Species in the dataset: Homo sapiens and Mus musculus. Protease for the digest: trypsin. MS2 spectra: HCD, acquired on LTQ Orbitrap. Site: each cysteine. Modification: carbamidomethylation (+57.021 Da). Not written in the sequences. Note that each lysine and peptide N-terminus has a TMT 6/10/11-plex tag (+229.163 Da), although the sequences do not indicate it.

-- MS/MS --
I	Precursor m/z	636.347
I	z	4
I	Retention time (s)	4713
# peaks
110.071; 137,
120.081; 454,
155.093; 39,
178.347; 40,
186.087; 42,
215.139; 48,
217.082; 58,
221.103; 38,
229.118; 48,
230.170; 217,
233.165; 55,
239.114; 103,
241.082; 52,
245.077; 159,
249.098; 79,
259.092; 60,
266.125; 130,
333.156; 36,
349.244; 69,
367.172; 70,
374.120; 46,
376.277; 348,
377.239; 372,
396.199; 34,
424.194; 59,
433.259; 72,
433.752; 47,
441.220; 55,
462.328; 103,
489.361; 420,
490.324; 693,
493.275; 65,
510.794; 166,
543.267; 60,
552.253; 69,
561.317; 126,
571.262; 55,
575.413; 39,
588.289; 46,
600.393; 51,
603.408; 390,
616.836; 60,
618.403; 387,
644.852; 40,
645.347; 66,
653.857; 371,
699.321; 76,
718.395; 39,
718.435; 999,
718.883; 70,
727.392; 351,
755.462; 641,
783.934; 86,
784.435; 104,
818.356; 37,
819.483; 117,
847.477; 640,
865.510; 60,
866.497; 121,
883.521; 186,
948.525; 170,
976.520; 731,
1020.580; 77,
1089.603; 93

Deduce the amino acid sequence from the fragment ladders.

For the precursor at m/z 636.347 in charge state 4+, the neutral mass is 2541.359 Da.

The y series is read from the C-terminus and starts from water plus a proton (19.018):
y1 376.277: +357.259 = K(+229.16)
y2 489.361: +113.084 = L/I
y3 618.403: +129.042 = E
y4 755.462: +137.059 = H
y5 883.521: +128.059 = Q
y6 1020.580: +137.059 = H
Mass difference, last y ion to MH+: 1521.79 = an unresolved gap

The b ladder begins at 1.007 (a proton) and is read from the N-terminus:
b1 377.239: +376.232 = F with the terminal +229.16
b2 490.324: +113.085 = L/I
b3 603.408: +113.084 = L/I
b4 718.435: +115.027 = D
b5 847.477: +129.042 = E
b6 976.520: +129.043 = E
b7 1089.603: +113.083 = L/I

From b 1089.603, y 1020.580 and the neutral mass: 433.19 = an unresolved gap

Reading, N- to C-terminus: FLLDEEL[433.19 Da]HQHELK (unresolved stretches are given as masses). Leu and Ile weigh the same, so both are written L.

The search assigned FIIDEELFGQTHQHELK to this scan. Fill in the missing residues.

FGQT accounts for the 433.19 gap (calc. 433.196).
Calculated mass 2541.363 Da; observed 2541.359 Da.

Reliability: 99%
Matched peaks: 376.277 y1, 489.361 y2, 618.403 y3, 755.462 y4, 883.521 y5, 1020.580 y6, 510.794 y6^2+, 561.317 y7^2+, 653.857 y9^2+, 727.392 y10^2+, 783.934 y11^2+, 377.239 b1, 490.324 b2, 603.408 b3, 718.435 b4, 847.477 b5, 976.520 b6, 1089.603 b7, 600.393 y3-H2O, 865.510 y5-H2O, 866.497 y5-NH3, 433.259 y5-H2O^2+, 433.752 y5-NH3^2+, 616.836 y8-NH3^2+, 644.852 y9-H2O^2+, 645.347 y9-NH3^2+, 718.883 y10-NH3^2+, 349.244 a1, 462.328 a2, 575.413 a3, 819.483 a5, 948.525 a6, 186.087 GQ internal, 217.082 DE-CO internal, 221.103 TH-H2O internal, 229.118 ID internal, 239.114 TH internal, 241.082 EE-H2O internal, 245.077 DE internal, 259.092 EE internal, 266.125 HQ internal, 333.156 FGQ internal, 367.172 QTH internal, 374.120 DEE internal, 424.194 GQTH internal, 110.071 imm H, 120.081 imm F, 230.170 tag ion, 784.435 y11^2+ iso1